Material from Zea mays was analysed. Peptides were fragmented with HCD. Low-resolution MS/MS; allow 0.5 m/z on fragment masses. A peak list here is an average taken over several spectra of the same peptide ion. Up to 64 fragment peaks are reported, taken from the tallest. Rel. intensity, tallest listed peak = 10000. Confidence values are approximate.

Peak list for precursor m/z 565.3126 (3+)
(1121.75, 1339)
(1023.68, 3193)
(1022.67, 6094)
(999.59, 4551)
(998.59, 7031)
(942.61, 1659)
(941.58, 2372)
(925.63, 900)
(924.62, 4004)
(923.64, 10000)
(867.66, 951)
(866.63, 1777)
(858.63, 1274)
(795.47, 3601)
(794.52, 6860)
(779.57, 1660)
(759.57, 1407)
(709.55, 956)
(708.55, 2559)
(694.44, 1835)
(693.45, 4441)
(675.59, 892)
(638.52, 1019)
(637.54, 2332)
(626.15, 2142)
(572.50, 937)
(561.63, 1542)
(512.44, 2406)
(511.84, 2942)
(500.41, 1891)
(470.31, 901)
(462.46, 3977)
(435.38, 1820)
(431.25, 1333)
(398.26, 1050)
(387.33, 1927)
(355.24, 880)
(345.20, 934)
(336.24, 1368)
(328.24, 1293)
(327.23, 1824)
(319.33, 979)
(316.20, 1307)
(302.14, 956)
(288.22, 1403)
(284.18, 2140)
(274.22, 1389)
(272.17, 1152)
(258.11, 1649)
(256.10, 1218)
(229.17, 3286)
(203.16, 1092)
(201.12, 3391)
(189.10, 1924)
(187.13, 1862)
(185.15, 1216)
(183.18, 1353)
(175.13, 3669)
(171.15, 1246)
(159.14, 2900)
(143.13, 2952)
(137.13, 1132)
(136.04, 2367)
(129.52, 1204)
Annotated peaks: 175.13 [y1]; 274.22 [y2]; 387.33 [y3]; 500.41 [y4]; 637.54 [y5]; 319.33 [y5²⁺]; 708.55 [y6]; 779.57 [y7]; 866.63 [y8]; 923.64 [y9]; 462.46 [y9²⁺]; 1022.67 [y10]; 511.84 [y10²⁺]; 1121.75 [y11]; 561.63 [y11²⁺]; 626.15 [y12²⁺]; 675.59 [y13²⁺]; 143.13 [b2]; 258.11 [b3]; 345.20 [b4]; 327.23 [b4-H2O]; 638.52 [y5+i]; 709.55 [y6+i]; 867.66 [y8+i]; 924.62 [y9+i]; 1023.68 [y10+i]
Hits: {"AADSVEVVGSAAHILVR": 0.99}
PTMs: none; Order not shown by the fragments: none